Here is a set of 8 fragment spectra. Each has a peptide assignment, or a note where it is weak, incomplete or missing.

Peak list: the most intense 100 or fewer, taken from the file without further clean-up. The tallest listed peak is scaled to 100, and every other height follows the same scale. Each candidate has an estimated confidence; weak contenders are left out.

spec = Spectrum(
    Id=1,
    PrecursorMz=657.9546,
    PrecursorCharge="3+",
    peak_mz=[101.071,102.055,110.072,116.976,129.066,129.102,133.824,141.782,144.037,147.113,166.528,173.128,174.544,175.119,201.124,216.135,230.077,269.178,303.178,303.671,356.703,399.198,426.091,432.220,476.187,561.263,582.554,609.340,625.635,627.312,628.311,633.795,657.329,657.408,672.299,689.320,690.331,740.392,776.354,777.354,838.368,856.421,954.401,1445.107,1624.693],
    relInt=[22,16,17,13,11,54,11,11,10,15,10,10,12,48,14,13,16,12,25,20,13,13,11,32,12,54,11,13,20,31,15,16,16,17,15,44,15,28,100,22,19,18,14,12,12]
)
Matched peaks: none
Proposed peptide: none found

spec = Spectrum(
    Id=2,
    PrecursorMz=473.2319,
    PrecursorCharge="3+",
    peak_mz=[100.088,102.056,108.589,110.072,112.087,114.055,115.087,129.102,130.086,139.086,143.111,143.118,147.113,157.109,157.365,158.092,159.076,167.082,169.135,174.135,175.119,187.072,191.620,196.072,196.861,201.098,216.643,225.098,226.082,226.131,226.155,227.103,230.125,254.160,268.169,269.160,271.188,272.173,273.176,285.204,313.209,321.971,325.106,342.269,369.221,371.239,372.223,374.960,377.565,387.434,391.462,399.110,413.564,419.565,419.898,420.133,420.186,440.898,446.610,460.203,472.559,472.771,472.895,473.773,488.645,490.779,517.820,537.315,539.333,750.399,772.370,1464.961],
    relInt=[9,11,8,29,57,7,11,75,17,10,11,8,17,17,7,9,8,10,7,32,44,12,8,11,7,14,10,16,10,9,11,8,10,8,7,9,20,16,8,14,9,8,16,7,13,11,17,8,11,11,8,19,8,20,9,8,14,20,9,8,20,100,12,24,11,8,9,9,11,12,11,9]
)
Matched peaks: none
Proposed peptide: no reliable match

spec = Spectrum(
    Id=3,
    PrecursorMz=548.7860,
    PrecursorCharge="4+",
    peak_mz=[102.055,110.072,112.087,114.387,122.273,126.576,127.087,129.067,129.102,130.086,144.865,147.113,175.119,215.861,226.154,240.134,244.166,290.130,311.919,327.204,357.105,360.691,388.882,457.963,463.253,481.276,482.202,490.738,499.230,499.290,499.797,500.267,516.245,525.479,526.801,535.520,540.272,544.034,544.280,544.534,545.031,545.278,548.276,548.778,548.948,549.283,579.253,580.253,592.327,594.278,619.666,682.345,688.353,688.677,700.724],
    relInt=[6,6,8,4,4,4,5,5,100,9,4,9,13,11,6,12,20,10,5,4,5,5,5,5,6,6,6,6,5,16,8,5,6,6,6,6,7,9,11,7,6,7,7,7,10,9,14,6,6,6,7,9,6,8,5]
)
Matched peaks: none
Proposed peptide: unknown

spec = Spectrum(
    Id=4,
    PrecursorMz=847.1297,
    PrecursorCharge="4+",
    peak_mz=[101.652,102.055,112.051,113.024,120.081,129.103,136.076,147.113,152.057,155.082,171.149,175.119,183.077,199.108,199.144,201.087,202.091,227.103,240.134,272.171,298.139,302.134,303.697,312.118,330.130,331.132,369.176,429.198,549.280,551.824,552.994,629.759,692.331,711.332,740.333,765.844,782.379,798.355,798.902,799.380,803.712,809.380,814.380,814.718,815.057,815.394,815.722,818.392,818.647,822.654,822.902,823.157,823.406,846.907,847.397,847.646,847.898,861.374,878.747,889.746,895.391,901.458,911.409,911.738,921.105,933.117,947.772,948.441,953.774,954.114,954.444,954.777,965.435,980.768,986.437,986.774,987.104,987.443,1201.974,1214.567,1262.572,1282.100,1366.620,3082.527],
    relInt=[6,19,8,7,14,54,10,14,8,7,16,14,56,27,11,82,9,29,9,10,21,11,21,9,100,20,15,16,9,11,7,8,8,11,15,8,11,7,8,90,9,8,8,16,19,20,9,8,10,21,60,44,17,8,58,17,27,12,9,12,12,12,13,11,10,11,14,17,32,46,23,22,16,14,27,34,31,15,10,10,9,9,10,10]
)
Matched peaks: none
Proposed peptide: no reliable match

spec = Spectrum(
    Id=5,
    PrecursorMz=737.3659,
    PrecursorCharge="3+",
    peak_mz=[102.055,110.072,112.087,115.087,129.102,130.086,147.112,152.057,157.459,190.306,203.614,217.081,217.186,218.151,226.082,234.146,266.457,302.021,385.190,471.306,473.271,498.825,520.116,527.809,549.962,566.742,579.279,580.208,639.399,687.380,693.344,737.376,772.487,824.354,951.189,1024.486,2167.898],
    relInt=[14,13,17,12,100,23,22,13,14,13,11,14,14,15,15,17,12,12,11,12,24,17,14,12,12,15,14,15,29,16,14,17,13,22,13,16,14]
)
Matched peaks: none
Proposed peptide: unknown

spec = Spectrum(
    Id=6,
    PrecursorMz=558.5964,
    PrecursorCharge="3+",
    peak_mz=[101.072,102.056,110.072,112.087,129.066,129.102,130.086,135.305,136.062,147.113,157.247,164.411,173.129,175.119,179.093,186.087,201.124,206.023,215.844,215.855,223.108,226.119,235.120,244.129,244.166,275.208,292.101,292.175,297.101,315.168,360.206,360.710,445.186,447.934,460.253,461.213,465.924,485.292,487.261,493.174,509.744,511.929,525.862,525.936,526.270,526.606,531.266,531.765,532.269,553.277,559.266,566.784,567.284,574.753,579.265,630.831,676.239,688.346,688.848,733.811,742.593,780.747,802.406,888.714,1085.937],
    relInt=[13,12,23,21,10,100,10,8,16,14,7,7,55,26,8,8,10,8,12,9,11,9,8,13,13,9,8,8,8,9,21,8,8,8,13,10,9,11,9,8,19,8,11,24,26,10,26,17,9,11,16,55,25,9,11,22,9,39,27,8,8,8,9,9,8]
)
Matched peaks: 175.119 [y1]; 485.292 [y4]; 360.206 [y6++]; 201.124 [b2]; 531.266 [y10-H3PO4++]; 566.784 [y11-H3PO4++]; 630.831 [y12-H3PO4++]; 688.346 [y13-H3PO4++]; 173.129 [a2]; 525.936 [p-H3PO4+++]; 315.168 [DKA internal]; 102.056 [imm(E)]; 110.072 [imm(H)]; 112.087 [imm(R-NH3)]; 360.710 [y6++ isotope]; 526.270 [p-H3PO4+++ isotope]; 526.606 [p-H3PO4+++ 2nd isotope]; 531.765 [y10-H3PO4++ isotope]; 532.269 [y10-H3PO4++ 2nd isotope]; 567.284 [y11-H3PO4++ isotope]; 688.848 [y13-H3PO4++ isotope]
Proposed peptide: SLDKAGSES(ph)PHPGRR
P(correct): 0.80
Other contenders: SLDKAGS(ph)ESPHPGRR, 0.15
The fragments leave the site open.
Taxon: Homo sapiens

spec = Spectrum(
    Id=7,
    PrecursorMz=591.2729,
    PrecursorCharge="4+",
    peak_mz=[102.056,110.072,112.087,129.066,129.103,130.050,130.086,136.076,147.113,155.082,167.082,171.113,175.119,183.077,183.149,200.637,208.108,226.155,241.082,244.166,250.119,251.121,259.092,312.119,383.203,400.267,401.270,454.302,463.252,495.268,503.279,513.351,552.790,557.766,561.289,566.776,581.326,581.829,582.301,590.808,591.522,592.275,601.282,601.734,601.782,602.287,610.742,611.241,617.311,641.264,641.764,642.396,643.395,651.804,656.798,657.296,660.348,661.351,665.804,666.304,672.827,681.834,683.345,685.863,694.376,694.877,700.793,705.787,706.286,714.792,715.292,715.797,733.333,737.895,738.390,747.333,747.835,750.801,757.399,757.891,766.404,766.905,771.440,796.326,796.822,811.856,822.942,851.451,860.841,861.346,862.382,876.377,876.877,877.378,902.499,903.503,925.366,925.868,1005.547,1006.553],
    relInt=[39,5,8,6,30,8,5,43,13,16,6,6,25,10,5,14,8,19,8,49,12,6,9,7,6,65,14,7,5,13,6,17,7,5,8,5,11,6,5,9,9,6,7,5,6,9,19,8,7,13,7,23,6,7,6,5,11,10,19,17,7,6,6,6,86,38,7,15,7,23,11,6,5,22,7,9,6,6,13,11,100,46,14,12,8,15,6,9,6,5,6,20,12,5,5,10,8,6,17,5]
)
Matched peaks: 175.119 [y1]; 400.267 [y3]; 200.637 [y3++]; 513.351 [y4]; 642.396 [y5]; 771.440 [y6]; 602.287 [b6]; 714.792 [b13++]; 796.326 [b14++]; 860.841 [b15++]; 925.366 [b16++]; 557.766 [b11-H3PO4++]; 601.282 [b12-H3PO4++]; 641.264 [b12-H2O++]; 665.804 [b13-H3PO4++]; 705.787 [b13-H2O++]; 747.333 [b14-H3PO4++]; 811.856 [b15-H3PO4++]; 876.377 [b16-H3PO4++]; 566.776 [p-H3PO4++++]; 102.056 [imm(E)]; 112.087 [imm(R-NH3)]; 136.076 [imm(Y)]; 401.270 [y3 isotope]; 601.782 [b12-H3PO4++ isotope]; 641.764 [b12-H2O++ isotope]; 643.395 [y5 isotope]; 666.304 [b13-H3PO4++ isotope]; 706.286 [b13-H2O++ isotope]; 715.292 [b13++ isotope]; 715.797 [b13++ 2nd isotope]; 747.835 [b14-H3PO4++ isotope]; 796.822 [b14++ isotope]; 861.346 [b15++ isotope]; 876.877 [b16-H3PO4++ isotope]; 877.378 [b16-H3PO4++ 2nd isotope]; 925.868 [b16++ isotope]
Proposed peptide: GRTASETRS(ph)EGSEYEEIPKR
P(correct): 0.35
Other contenders: GRTASET(ph)RSEGSEYEEIPKR, 0.30; GRTAS(ph)ETRSEGSEYEEIPKR, 0.15; GRT(ph)ASETRSEGSEYEEIPKR, 0.10
The fragments leave the site open.
Taxon: Homo sapiens

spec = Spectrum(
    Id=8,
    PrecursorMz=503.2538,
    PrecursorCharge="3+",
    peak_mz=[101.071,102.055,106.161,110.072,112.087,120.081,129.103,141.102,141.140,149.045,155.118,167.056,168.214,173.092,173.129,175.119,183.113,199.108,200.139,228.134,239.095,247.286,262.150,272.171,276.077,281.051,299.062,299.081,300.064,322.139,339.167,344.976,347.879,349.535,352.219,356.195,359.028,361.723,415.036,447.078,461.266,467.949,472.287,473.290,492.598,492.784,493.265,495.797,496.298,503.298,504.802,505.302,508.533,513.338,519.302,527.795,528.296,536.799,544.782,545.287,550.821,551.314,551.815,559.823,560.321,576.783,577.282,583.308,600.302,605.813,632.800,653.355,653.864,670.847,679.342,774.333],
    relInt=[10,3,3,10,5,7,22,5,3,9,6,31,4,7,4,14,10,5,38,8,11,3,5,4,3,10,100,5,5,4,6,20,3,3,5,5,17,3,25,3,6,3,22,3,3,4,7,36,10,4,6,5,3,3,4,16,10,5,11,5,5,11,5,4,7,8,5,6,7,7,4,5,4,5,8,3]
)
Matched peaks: none
Proposed peptide: unassigned

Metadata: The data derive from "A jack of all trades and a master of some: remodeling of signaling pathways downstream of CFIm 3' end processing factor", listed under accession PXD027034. Sample organism: Homo sapiens. Measurements were performed with Q Exactive HF as the instrument.